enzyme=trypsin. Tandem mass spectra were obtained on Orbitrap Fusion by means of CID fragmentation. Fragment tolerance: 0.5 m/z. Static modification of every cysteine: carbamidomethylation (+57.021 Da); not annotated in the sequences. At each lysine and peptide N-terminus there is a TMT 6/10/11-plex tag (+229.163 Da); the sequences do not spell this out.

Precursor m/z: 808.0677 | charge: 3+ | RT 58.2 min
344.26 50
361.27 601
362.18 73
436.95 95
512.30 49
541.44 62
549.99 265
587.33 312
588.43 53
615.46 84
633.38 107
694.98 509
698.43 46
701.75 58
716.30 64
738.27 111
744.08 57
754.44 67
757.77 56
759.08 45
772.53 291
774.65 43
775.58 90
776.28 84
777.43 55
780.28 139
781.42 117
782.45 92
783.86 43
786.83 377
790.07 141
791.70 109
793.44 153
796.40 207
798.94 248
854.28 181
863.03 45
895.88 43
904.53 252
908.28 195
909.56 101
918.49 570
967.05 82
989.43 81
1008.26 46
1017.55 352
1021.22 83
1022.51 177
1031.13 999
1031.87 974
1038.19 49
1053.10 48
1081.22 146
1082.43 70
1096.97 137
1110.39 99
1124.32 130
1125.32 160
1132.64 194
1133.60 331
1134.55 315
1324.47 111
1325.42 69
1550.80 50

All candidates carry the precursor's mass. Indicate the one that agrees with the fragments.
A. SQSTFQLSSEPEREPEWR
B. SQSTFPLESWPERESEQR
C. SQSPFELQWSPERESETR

Chosen: A (SQSTFQLSSEPEREPEWR).

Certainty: secure, 99%
What each peak is: 361.27 y(2) +WR, 587.33 y(4) +PE, 716.30 y(5) +E, 436.95 y(6)^2 +R, 549.99 y(8)^2 +PE, 757.77 y(12)^2, 895.88 y(14)^2 +FQ, 989.43 y(16)^2 +ST, 633.38 b(4), 780.28 b(5) +F, 908.28 b(6) +Q, 1324.47 b(10), 1550.80 b(12) +PE, 776.28 b(12)^2, 918.49 b(14)^2 +RE, 967.05 b(15)^2 +P, 1031.13 b(16)^2 +E, 1124.32 b(17)^2 +W, 344.26 y(2)-NH3, 698.43 y(5)-H2O, 909.56 b(14)-H2O^2, 1022.51 b(16)-H2O^2, 854.28 b(13)^2 or y(6)-H2O, 362.18 y(2) isotope, 588.43 y(4) isotope, 1325.42 b(10) isotope